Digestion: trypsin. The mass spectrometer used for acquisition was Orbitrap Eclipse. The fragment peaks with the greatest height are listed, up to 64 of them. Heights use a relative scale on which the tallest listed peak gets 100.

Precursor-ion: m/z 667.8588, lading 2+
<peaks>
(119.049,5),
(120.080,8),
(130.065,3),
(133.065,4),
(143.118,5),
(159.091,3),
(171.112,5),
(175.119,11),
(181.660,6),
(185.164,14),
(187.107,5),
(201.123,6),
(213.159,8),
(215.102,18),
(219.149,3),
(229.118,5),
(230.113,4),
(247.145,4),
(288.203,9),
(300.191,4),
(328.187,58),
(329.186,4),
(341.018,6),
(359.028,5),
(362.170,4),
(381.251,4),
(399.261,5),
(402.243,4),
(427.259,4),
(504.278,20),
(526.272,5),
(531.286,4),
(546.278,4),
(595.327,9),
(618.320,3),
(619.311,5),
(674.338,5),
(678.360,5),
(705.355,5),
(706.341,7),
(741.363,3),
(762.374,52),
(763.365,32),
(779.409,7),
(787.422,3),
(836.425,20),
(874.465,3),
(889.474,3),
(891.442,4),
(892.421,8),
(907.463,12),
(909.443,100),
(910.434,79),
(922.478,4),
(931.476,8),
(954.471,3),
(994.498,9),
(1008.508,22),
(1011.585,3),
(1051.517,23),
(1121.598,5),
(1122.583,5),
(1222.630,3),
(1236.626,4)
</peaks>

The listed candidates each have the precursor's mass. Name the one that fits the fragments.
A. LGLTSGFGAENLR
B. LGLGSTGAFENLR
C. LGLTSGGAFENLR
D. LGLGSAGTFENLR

Best fit: D
Ion matches (b and y): 7 for A, 10 for B, 8 for C and 12 for D.

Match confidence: 99%
Labelled peaks: 120.080 immonium F, 143.118 a2, 171.112 b2, 175.119 y1, 230.113 internal-AGT, 288.203 y2, 402.243 y3, 526.272 y10(2+), 531.286 y4, 678.360 y5, 762.374 y6-NH3, 779.409 y6, 836.425 y7, 907.463 y8, 994.498 y9, 1051.517 y10
Apparently also in the isolation window: VDLVFGSNSELR [z=2] - 215.102 b2, 328.187 b3, 504.278 y4, 618.320 y5, 705.355 y6, 909.443 y8, 1008.508 y9, 1121.598 y10, 1236.626 y11